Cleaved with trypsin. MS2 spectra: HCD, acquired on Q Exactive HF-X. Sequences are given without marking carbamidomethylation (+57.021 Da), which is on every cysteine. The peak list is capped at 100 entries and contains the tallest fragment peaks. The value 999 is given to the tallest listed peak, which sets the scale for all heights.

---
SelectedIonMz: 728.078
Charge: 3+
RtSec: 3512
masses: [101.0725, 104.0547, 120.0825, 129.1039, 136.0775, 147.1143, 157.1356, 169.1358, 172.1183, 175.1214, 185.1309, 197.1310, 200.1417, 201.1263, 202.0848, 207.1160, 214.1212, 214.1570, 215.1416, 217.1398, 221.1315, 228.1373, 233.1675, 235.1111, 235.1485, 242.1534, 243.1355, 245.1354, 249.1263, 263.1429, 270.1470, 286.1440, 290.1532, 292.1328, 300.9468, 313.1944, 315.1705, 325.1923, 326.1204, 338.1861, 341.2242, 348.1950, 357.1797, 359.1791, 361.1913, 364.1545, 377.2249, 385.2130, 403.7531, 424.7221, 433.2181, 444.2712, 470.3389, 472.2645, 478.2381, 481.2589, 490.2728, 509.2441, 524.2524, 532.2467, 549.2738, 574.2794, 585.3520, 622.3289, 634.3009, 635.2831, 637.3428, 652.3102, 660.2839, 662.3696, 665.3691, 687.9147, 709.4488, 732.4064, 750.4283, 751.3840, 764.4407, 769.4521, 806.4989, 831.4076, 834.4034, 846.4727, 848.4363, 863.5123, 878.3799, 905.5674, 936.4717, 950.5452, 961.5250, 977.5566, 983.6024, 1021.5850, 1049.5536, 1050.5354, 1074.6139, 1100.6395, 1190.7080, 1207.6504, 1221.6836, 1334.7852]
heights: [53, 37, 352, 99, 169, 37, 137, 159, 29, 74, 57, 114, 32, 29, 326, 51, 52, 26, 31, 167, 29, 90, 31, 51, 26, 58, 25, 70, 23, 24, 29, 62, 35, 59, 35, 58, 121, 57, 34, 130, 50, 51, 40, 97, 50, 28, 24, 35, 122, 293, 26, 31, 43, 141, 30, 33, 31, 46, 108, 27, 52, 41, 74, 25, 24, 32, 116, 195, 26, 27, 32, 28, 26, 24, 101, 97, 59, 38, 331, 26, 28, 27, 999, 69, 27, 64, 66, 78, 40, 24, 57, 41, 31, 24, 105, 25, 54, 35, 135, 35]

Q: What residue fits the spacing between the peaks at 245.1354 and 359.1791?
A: The interval measures 114.0437 and matches asparagine (N), residue mass 114.0429.

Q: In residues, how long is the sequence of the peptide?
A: The peptide has 18 residues.

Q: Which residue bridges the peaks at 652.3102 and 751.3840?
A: The step is 99.0738; valine (V) has residue mass 99.0684 and matches it.

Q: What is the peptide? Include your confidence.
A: MINLLKPTYFIPVQGEYR
How sure: 0.99

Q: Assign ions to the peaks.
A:
- y7, 848.4363
- imm F, 120.0825
- y7^2, 424.7221
- y5, 652.3102
- imm Y, 136.0775
- a2, 217.1398
- int(PV-CO), 169.1358
- b4, 472.2645
- b10, 1221.6836
- y2, 338.1861
- int(PV), 197.1310
- y4, 524.2524
- b9, 1074.6139
- b3, 359.1791
- y6, 751.3840
- int(IN), 228.1373
- y1, 175.1214
- b5, 585.3520
- b2, 245.1354
- int(PVQ), 325.1923
- imm Q, 101.0725
- int(INL), 341.2242
- int(PTYF), 509.2441
- y8, 961.5250
- imm M, 104.0547
- int(IN-CO), 200.1417
- y5-NH3, 635.2831
- a4, 444.2712
- int(KPTY), 490.2728
- y7-NH3, 831.4076
- int(PTYFI), 622.3289
- y5-H2O, 634.3009

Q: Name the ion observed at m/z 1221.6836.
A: The peak at m/z 1221.6836 is assigned to b10, which represents the first 10 residues (MINLLKPTYF), charge 1+.